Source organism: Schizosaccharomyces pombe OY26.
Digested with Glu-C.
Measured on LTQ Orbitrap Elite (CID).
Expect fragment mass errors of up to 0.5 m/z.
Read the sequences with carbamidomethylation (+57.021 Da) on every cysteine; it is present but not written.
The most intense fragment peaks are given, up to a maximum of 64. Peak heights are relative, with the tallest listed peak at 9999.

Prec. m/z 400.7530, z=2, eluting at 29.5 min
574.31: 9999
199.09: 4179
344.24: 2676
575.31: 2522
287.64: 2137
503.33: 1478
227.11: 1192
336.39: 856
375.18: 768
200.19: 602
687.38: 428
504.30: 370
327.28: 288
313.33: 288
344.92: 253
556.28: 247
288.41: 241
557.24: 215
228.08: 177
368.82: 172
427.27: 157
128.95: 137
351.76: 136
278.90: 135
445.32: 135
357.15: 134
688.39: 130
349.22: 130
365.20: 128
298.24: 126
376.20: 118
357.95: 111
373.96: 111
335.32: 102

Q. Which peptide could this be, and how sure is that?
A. {"LIAKRAE": "near certain, 98%"}

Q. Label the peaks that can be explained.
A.
y5: 574.31
a2: 199.09
y6(2+): 344.24
y5 13C: 575.31
y5(2+): 287.64
y4: 503.33
b2: 227.11
y3: 375.18
y6: 687.38
y4 13C: 504.30
b6(2+): 327.28
y5-H2O: 556.28
y6 13C: 688.39
y3 13C: 376.20

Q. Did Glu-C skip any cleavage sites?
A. The peptide contains none.

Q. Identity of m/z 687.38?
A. The peak at m/z 687.38 comes from y6, that is, the last 6 residues (IAKRAE), charge 1+.

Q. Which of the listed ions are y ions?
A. y3, y4, y5 and y6.

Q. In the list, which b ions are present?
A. b2 and b6.